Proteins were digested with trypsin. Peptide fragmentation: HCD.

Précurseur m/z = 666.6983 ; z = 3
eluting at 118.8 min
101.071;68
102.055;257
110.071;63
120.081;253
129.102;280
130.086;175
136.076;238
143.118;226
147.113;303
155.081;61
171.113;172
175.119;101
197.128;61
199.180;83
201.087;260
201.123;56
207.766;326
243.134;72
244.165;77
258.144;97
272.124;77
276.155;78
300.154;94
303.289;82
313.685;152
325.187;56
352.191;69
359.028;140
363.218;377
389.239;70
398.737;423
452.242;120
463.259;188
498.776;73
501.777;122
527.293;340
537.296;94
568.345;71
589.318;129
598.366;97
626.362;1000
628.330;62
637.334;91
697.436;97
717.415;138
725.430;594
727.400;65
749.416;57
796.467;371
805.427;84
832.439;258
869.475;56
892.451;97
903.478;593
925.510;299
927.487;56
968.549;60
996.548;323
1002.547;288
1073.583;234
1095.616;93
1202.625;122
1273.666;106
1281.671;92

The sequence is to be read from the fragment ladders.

The precursor appears at m/z 666.6983 with charge 3+; its neutral mass is 1997.073 Da.

Start at 19.018 (water plus a proton) and follow the y series from the C-terminus:
y1 147.113: +128.095 = K
y2 276.155: +129.042 = E
y3 389.239: +113.084 = L/I
y5 589.318: +200.079 = a gap that may be A + E (this step gives no order)
y6 717.415: +128.097 = K
y7 832.439: +115.024 = D
y8 903.478: +71.039 = A
y9 1002.547: +99.069 = V
y10 1073.583: +71.036 = A
y11 1202.625: +129.042 = E
y12 1273.666: +71.041 = A
How far from the last y ion to MH+? 724.41 = a stretch of undetermined residues

b ions: N-terminus first, starting mass one proton (1.007):
b ion 527.293: +526.286 = a stretch of undetermined residues
b ion 626.362: +99.069 = V
b ion 725.430: +99.068 = V
b ion 796.467: +71.037 = A
b ion 925.510: +129.043 = E
b ion 996.548: +71.038 = A
b ion 1095.616: +99.068 = V
b ion 1281.671: +186.055 = a gap that may be A + D, or E + G (this step gives no order)

Sequence with mass gaps: [526.286 Da]VVAEAVADK[200.079 Da]LEK. L = Leu or Ile.

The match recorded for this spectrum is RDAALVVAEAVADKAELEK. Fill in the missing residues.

526.286 Da is RDAAL, whose residues add up to 526.286.
200.079 Da is AE, whose residues add up to 200.080.
Its calculated mass is 1997.079 Da, and the precursor gives 1997.073.

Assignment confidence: confident, 99%
Peak labels: {"147.113": "y1 +K", "276.155": "y2 +E", "389.239": "y3 +L", "589.318": "y5 +AE", "717.415": "y6 +K", "832.439": "y7 +D", "903.478": "y8 +A", "452.242": "y8++", "1002.547": "y9 +V", "501.777": "y9++", "1073.583": "y10 +A", "537.296": "y10++", "1202.625": "y11 +E", "1273.666": "y12 +A", "637.334": "y12++", "527.293": "b5", "626.362": "b6 +V", "313.685": "b6++", "725.430": "b7 +V", "363.218": "b7++", "796.467": "b8 +A", "398.737": "b8++", "925.510": "b9 +E", "463.259": "b9++", "996.548": "b10 +A", "498.776": "b10++", "1095.616": "b11 +V", "1281.671": "b13 +AD", "805.427": "b16++ +KAE", "129.102": "y1-H2O", "130.086": "y1-NH3", "258.144": "y2-H2O", "628.330": "y12-H2O++", "727.400": "y14-H2O++", "598.366": "a6", "697.436": "a7", "968.549": "a10", "143.118": "internal-VA-CO", "171.113": "internal-VA", "201.087": "internal-AE", "243.134": "internal-EL", "272.124": "internal-AEA", "300.154": "internal-VAE", "102.055": "Imm-E"}